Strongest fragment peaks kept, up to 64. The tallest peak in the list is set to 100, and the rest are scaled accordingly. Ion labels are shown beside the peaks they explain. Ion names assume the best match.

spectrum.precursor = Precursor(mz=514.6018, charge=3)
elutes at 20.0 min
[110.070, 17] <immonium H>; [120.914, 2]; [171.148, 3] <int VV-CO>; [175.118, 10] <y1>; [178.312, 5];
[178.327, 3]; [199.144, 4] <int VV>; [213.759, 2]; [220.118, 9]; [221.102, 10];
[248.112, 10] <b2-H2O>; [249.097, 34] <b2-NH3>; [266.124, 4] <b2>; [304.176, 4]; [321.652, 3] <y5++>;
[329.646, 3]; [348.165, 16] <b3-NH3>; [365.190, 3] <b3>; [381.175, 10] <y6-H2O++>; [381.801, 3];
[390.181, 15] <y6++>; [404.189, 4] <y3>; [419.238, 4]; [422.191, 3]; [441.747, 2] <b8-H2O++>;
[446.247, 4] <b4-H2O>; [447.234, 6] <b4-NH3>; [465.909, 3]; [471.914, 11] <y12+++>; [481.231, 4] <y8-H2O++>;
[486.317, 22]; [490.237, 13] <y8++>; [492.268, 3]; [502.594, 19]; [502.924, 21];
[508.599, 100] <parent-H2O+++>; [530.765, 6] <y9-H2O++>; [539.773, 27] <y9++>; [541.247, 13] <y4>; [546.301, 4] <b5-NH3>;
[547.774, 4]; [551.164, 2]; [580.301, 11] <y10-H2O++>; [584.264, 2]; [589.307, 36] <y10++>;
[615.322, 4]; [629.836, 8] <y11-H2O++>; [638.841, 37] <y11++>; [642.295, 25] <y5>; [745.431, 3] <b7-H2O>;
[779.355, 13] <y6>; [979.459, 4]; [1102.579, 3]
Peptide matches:
1) QHVVVSLHTHNDR	99%
Modified residues: none | Molecular formula: C65H104N24O20 | Monoisotopic mass: 1540.7859 Da | Share of listed intensity explained: 77% | Cleavages seen: 10 of 12

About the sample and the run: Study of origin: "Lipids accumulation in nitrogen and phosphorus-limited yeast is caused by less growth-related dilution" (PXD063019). Species in the dataset: Yarrowia lipolytica and Rhodotorula toruloides. Recorded for this sample: strain: IFO0880; material: cells; method: label-free data-dependent acquisition, Orbitrap Fusion Lumos. Protease for the digest: trypsin. Fragmentation: HCD.